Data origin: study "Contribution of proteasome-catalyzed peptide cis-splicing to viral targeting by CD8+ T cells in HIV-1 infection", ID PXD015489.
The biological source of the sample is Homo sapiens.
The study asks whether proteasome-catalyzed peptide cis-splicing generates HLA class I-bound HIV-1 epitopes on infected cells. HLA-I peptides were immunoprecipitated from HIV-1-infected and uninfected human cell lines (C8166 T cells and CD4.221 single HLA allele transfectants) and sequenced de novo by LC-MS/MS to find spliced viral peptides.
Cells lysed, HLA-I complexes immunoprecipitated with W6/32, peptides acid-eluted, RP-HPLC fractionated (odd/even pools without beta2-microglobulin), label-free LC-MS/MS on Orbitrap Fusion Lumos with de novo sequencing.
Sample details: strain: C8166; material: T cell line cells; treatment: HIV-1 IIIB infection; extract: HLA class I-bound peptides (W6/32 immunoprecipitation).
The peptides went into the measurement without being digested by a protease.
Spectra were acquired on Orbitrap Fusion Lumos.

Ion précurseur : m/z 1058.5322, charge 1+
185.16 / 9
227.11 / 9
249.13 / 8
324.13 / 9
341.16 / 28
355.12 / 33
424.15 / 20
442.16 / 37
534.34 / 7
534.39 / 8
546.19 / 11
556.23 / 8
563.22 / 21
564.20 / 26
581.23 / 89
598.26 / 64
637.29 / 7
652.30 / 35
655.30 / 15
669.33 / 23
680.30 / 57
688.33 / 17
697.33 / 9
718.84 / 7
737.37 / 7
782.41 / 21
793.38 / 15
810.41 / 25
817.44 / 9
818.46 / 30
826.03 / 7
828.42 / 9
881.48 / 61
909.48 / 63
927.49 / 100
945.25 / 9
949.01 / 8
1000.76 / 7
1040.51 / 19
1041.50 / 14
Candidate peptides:
#1 [Gln->pyro-Glu]-QENSRVIVM [almost certain]
Chemical formula: C44H75N13O15S; Calculated monoisotopic mass: 1057.5226 Da; Mass error: +2.2 ppm; Intensity explained: 61%; Bond coverage: 7 of 8; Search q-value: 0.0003; Measured neutral mass: 1057.525 Da; Residues the ladder does not order: Q1-E2
Peaks accounted for: {"249.13": "y(2)", "355.12": "b(3)", "424.15": "b(4)-H2O", "442.16": "b(4)", "581.23": "b(5)-NH3", "598.26": "b(5)", "669.33": "a(6)", "680.30": "b(6)-NH3", "697.33": "b(6)", "782.41": "a(7)", "793.38": "b(7)-NH3", "810.41": "b(7)", "818.46": "y(7)", "881.48": "a(8)", "909.48": "b(8)", "1040.51": "parent-H2O", "1041.50": "parent-NH3"}